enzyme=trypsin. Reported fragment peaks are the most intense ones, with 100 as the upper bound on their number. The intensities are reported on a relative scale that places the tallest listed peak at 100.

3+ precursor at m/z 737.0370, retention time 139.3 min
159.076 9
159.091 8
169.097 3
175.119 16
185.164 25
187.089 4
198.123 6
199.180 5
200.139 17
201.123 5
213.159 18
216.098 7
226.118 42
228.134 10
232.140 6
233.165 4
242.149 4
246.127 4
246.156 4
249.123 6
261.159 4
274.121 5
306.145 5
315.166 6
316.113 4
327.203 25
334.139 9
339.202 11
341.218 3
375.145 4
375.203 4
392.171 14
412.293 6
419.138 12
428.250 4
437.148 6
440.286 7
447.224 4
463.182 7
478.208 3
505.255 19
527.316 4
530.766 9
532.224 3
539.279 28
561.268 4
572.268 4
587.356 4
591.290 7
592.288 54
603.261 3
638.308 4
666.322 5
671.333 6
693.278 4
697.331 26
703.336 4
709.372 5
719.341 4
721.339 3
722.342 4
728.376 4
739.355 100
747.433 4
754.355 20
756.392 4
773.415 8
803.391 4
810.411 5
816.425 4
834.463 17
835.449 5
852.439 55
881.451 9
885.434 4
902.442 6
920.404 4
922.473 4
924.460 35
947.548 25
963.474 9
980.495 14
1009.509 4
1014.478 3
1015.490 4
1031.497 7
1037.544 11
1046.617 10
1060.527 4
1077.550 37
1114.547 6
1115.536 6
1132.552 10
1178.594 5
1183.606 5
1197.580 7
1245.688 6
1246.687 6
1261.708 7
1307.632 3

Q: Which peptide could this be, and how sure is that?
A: VLNIFE[+57.0215]EETPQIFSLC[+57.0215]GR (85%) / other (15%)

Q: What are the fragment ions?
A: y1 (175.119), y2 (232.140), y3 (392.171), y4 (505.255), y5 (592.288), y6 (739.355), y7 (852.439), y8 (980.495), y9 (1077.550), y9++ (539.279), y10 (1178.594), y11 (1307.632), y16+++ (666.322), b2 (213.159), b3 (327.203), b4 (440.286), b5 (587.356), b6 (773.415), b8 (1031.497), b9 (1132.552), y3-NH3 (375.145), y6-H2O (721.339), y8-NH3 (963.474), y9-NH3 (1060.527), y9-NH3++ (530.766), b6-NH3 (756.392), b7-NH3 (885.434), b8-NH3 (1014.478), b9-H2O (1114.547), a2 (185.164), a4 (412.293), internal PQ-CO (198.123), internal LN-CO (200.139), internal SL (201.123), internal PQ (226.118), internal LN (228.134), internal IF-CO (233.165), internal QI (242.149), internal LC[+57.0215]-CO (246.127), internal IF (261.159), internal LC[+57.0215] (274.121), internal FE[+57.0215]-CO (306.145), internal E[+57.0215]E (316.113), internal FE[+57.0215] (334.139), internal PQI (339.202), internal LNI (341.218), internal NIF (375.203), internal IFE[+57.0215] (447.224), internal FE[+57.0215]E (463.182), internal NIFE[+57.0215] (561.268), b8-NH3 isotope (1015.490)